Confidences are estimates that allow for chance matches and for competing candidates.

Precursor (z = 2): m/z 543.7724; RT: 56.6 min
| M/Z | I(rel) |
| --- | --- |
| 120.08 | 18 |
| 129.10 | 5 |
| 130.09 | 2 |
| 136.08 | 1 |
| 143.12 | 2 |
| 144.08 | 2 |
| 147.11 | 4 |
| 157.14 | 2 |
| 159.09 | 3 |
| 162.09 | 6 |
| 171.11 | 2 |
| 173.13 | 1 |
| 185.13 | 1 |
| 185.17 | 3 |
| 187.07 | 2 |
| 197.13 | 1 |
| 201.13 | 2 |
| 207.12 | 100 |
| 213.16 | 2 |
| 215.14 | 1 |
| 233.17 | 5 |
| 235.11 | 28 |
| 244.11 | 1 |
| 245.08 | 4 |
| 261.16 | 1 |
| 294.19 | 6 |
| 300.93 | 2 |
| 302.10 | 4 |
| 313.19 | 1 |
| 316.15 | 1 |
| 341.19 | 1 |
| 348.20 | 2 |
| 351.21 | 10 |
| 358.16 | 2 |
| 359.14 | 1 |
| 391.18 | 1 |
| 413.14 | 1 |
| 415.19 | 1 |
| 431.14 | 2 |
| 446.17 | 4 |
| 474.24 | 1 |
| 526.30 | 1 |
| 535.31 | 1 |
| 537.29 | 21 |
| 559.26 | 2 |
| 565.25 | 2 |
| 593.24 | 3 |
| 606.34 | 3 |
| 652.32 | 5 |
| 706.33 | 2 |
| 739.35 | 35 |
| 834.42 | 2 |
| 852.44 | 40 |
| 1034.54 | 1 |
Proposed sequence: SFISDWGFK
Certainty: high
PTMs: none | Matched intensity: 84% | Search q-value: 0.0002
Identified fragments: [(207.12, "a2"), (852.44, "y7"), (739.35, "y6"), (235.11, "b2"), (537.29, "y4"), (120.08, "immonium F"), (351.21, "y3"), (294.19, "y2"), (652.32, "y5"), (233.17, "internal FI-CO"), (129.10, "y1-H2O"), (147.11, "y1"), (446.17, "internal SDWG"), (159.09, "immonium W"), (201.13, "internal IS"), (834.42, "y7-H2O"), (130.09, "y1-NH3"), (348.20, "b3"), (316.15, "internal ISD"), (359.14, "internal DWG"), (244.11, "internal WG"), (173.13, "internal IS-CO"), (261.16, "internal FI"), (391.18, "internal WGF")]

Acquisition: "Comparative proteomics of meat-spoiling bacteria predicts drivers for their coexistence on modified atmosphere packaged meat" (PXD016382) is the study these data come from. Conditions of this sample: material: bacterial cells; medium: meat simulation medium; time: exponential growth phase. Protein cleavage by trypsin. Acquisition: HCD on Q Exactive HF-X.